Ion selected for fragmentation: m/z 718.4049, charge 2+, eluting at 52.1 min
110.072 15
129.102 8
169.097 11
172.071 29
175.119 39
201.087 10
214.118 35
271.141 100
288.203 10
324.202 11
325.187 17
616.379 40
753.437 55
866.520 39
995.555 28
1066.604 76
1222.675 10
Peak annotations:
  175.119 y1
  288.203 y2
  616.379 y5
  753.437 y6
  866.520 y7
  995.555 y8
  1066.604 y9
  1222.675 y11
  214.118 b2
  271.141 b3
  172.071 int. NG
  201.087 int. AE
  110.072 imm. H
Assignment: VNGVAELHSQLLR
Estimated confidence: confident
Modifications: none; Molecular formula: C62H106N20O19; Calculated monoisotopic mass: 1434.7943 Da; Precursor mass error: +0.7 ppm; Intensity explained: 91%; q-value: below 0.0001; Measured neutral mass: 1434.795 Da; Order taken from the database: V1-N2, S9-L11

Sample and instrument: This one is from Microbacterium sp. LEw-1055. Sample conditions: strain: Viu22. Proteins were digested with trypsin. Acquisition instrument: Q Exactive HF.